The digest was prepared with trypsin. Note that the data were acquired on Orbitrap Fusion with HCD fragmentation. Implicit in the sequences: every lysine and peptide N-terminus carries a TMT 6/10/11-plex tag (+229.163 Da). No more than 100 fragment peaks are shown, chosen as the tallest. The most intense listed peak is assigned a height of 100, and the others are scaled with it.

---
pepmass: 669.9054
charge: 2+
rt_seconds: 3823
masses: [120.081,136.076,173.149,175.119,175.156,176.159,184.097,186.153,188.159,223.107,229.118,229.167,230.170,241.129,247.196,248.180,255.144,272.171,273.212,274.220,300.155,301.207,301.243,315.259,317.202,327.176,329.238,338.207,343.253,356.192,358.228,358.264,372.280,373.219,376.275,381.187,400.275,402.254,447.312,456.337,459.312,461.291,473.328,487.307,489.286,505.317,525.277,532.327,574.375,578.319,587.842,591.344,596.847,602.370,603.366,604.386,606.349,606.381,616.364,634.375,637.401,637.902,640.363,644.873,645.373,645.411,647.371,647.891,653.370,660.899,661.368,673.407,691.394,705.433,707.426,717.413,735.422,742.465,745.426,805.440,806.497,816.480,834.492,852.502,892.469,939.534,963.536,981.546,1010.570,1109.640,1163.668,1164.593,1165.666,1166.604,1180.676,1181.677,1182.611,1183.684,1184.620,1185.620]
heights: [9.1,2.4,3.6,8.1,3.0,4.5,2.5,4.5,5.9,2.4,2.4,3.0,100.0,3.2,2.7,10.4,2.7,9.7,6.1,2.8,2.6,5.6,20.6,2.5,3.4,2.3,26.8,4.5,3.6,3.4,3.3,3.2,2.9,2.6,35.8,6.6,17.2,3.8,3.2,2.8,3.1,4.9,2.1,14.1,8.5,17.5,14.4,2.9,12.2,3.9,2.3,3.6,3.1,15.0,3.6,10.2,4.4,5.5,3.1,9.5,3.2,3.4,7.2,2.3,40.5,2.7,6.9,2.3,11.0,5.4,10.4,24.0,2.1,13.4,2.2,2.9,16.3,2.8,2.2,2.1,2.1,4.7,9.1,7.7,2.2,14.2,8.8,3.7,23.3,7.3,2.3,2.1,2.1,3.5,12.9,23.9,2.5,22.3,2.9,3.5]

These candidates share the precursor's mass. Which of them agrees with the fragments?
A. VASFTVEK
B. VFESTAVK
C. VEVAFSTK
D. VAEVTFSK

A; VASFTVEK. The matched b and y ions number 14 for A, 4 for B, 4 for C and 6 for D.

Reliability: confident
Peak assignments: 120.081 = imm F | 230.170 = tag ion | 301.243 = a1 | 329.238 = b1 | 358.264 = y1-H2O | 372.280 = a2 | 376.275 = y1 | 400.275 = b2 | 459.312 = a3 | 487.307 = b3 | 505.317 = y2 | 604.386 = y3 | 606.381 = a4 | 616.364 = b4-H2O | 634.375 = b4 | 660.899 = precursor-H2O 2+ | 705.433 = y4 | 707.426 = a5 | 717.413 = b5-H2O | 735.422 = b5 | 806.497 = a6 | 816.480 = b6-H2O | 834.492 = b6 | 852.502 = y5 | 939.534 = y6 | 963.536 = b7 | 1010.570 = y7